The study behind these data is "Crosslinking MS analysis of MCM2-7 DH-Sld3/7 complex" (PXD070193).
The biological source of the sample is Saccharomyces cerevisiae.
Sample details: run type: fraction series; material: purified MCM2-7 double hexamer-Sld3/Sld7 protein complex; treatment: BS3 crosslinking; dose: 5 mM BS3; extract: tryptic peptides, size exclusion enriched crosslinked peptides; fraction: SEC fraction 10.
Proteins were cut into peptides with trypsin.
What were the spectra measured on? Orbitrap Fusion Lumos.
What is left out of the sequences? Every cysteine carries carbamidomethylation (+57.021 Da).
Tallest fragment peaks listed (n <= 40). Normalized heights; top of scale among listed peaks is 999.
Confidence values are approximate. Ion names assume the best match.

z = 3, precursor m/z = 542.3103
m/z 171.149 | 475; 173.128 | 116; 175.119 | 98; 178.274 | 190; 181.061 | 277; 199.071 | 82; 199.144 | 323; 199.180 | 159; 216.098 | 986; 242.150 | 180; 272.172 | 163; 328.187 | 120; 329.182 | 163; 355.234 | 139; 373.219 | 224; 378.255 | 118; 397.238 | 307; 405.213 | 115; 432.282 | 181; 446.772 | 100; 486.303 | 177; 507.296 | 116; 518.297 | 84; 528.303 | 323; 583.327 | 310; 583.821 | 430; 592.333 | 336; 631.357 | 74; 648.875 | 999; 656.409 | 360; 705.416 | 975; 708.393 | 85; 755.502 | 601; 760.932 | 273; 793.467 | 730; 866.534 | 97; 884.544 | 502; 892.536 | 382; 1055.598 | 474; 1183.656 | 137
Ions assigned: y1 175.119; y2 272.172; y3 373.219; y4 486.303; y5 656.409; y6 793.467; y6^2+ 397.238; y7 892.536; y7^2+ 446.772; y8 1055.598; y8^2+ 528.303; y9 1183.656; y9^2+ 592.333; y10^2+ 648.875; y11^2+ 705.416; b2 216.098; b3 329.182; y9-18^2+ 583.327; y9-17^2+ 583.821; y12-17^2+ 760.932; b2-17 199.071; int(QI) 242.150; int(QIL) 355.234; int(LQY) 405.213; int(ILQY) 518.297
Assignment: SQILQYVHK[Acetyl]ITPR (probable)
Mods: acetylation on K9
Monoisotopic mass: 1623.9097 Da
Backbone bonds with an ion: 11 of 12
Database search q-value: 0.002
Species: Saccharomyces cerevisiae
Observed mass: 1623.909 Da